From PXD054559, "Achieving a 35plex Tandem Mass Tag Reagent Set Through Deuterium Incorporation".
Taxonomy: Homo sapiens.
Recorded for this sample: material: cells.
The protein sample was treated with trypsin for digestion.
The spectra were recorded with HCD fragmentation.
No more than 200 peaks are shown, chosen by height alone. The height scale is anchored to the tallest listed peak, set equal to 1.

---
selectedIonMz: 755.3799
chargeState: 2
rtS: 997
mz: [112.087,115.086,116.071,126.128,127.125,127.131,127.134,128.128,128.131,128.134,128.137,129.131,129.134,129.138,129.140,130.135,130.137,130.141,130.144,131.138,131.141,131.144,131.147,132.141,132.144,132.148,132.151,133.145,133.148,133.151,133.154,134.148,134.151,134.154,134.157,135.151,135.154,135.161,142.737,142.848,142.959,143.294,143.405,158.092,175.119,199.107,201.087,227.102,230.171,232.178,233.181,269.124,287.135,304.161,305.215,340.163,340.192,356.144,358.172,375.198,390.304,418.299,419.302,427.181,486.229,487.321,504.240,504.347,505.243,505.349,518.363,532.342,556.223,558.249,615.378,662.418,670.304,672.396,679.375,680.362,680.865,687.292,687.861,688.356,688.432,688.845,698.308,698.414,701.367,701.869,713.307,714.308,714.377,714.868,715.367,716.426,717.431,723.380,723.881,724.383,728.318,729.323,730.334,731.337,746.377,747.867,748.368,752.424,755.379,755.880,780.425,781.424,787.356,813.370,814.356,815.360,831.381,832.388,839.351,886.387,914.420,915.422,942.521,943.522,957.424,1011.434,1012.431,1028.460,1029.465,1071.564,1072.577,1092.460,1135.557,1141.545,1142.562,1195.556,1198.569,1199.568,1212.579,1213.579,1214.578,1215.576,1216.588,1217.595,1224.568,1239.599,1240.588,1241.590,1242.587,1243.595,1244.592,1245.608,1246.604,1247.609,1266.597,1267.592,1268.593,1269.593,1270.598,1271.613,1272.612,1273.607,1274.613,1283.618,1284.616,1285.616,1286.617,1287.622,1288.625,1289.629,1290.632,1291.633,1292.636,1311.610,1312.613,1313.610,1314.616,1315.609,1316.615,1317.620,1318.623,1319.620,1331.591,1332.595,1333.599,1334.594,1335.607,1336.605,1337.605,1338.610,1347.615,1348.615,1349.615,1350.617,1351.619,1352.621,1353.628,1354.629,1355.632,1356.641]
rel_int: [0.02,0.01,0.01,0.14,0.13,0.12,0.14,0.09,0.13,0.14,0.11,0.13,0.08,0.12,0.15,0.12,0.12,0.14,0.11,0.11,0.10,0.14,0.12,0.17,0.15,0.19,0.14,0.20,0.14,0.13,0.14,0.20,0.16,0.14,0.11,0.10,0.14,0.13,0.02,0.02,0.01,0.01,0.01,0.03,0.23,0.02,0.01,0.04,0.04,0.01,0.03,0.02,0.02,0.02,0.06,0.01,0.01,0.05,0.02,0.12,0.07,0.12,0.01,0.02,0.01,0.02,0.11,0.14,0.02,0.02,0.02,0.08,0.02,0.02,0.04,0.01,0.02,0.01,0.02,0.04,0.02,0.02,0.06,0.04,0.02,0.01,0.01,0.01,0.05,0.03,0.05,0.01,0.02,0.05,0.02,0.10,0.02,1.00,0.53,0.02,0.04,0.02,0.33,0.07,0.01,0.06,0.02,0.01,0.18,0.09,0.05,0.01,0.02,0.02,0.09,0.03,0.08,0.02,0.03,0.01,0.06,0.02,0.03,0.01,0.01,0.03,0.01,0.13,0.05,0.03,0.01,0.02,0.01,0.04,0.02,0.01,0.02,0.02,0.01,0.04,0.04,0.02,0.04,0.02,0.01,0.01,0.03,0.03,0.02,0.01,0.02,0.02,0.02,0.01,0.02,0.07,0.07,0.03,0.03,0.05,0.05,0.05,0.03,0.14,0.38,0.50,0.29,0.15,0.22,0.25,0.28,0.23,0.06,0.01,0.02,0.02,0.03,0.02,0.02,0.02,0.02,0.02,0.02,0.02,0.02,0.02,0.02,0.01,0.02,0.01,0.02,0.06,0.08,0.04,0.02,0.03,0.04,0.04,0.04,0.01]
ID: (tmtpro)-LNM(ox)TPEEAER
Assignment confidence: confident, 99%
Share of listed intensity explained: 64% | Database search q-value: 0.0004 | Protein: Eukaryotic translation initiation factor 3 subunit E (EIF3E, P60228) | Location: 360-369 | Species: Homo sapiens | Observed mass: 1508.745 Da
Annotation:
mz,ion
175.119,y1
304.161,y2
375.198,y3
504.240,y4
730.334,y6
831.381,y7
1092.460,y9
418.299,b1
532.342,b2
679.375,b3
780.425,b4
1135.557,b7
158.092,y1-NH3
287.135,y2-NH3
358.172,y3-NH3
486.229,y4-H2O
713.307,y6-NH3
813.370,y7-H2O
814.356,y7-NH3
914.420,y8-CH4SO
1028.460,y9-CH4SO
615.378,b3-CH4SO
716.426,b4-CH4SO
942.521,b6-CH4SO
1071.564,b7-CH4SO
1317.620,b9-H2O
390.304,a1
504.347,a2
752.424,a4
723.380,p-CH4SO²⁺
746.377,p-H2O²⁺
755.379,p²⁺
356.144,int. PEE
427.181,int. PEEA
556.223,int. PEEAE
112.087,imm(R-NH3)
305.215,cleaved tag
126.128,reporter ion
127.125,reporter ion
127.131,reporter ion
127.134,reporter ion
128.128,reporter ion
128.131,reporter ion
128.134,reporter ion
128.137,reporter ion
129.131,reporter ion
129.134,reporter ion
129.138,reporter ion
129.140,reporter ion
130.135,reporter ion
130.137,reporter ion
130.141,reporter ion
130.144,reporter ion
131.138,reporter ion
131.141,reporter ion
131.144,reporter ion
131.147,reporter ion
132.141,reporter ion
132.144,reporter ion
132.148,reporter ion
132.151,reporter ion
133.145,reporter ion
133.148,reporter ion
133.151,reporter ion
133.154,reporter ion
134.148,reporter ion
134.151,reporter ion
134.154,reporter ion
134.157,reporter ion
135.151,reporter ion
135.154,reporter ion
135.161,reporter ion
419.302,b1 13C
505.243,y4 13C
505.349,a2 13C
714.308,y6-NH3 13C
717.431,b4-CH4SO 13C
723.881,p-CH4SO²⁺ 13C
724.383,p-CH4SO²⁺ 13C2
731.337,y6 13C
755.880,p²⁺ 13C
781.424,b4 13C
815.360,y7-NH3 13C
832.388,y7 13C
915.422,y8-CH4SO 13C
943.522,b6-CH4SO 13C
1029.465,y9-CH4SO 13C
1318.623,b9-H2O 13C
1319.620,b9-H2O 13C2